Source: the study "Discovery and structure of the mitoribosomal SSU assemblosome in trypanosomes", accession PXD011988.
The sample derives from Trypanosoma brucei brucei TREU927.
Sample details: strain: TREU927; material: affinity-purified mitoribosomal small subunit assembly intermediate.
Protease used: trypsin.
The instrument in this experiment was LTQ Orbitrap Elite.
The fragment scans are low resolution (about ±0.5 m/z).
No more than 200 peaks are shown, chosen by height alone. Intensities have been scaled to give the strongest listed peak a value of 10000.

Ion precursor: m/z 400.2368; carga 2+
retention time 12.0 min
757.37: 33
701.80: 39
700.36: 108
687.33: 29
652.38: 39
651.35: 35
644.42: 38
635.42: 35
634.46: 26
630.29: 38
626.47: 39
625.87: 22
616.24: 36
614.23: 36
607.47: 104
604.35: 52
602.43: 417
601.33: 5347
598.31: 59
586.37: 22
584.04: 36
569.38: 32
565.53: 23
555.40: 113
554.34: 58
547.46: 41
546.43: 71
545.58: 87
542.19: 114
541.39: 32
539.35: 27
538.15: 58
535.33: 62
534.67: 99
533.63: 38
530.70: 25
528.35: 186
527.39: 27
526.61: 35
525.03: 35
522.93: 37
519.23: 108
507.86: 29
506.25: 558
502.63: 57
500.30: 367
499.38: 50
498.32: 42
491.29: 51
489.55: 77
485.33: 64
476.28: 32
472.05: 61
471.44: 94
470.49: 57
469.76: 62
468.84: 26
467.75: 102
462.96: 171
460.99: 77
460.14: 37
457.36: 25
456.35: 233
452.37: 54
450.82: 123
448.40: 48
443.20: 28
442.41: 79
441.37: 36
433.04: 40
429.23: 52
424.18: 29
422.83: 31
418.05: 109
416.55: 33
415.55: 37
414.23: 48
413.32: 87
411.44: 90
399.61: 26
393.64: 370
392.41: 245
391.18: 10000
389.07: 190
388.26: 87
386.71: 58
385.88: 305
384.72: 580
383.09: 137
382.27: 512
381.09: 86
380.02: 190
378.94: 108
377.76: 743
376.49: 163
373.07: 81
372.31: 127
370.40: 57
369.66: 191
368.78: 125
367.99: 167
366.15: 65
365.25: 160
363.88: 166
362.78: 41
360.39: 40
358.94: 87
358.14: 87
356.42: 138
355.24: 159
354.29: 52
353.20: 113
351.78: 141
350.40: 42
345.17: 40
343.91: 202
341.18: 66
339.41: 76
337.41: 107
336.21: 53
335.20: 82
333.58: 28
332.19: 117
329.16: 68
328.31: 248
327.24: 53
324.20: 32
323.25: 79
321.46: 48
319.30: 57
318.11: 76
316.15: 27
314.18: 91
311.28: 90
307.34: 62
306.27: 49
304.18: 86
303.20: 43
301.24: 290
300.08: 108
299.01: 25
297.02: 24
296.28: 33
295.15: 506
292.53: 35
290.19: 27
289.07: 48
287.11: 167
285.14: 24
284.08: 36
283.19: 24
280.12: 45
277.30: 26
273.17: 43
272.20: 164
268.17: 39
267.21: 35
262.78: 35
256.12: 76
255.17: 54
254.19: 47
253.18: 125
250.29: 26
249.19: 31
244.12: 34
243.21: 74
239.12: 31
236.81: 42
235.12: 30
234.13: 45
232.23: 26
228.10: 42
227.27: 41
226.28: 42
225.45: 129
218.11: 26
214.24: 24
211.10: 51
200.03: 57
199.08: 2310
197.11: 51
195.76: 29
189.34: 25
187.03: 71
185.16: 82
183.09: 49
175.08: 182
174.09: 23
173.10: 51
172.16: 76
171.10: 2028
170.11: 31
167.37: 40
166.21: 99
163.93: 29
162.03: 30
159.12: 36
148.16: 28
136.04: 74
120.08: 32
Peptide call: VVTDLPR
Confidence: fairly confident
Modified residues: none; Explained intensity: 55%; Bond coverage: 1 of 6; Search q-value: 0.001; From protein: Uncharacterized protein (Tb06.2N9.90, Q585A0); Position in protein: 96-102; Neutral mass: 798.459 Da; Residues the ladder does not order: T3-R7
Peak annotations: a_2 at 171.10 | b_2 at 199.08 | y_5++ at 301.24 | precursor-H2O++ at 391.18 | y_5 at 601.33 | y_5 iso1 at 602.43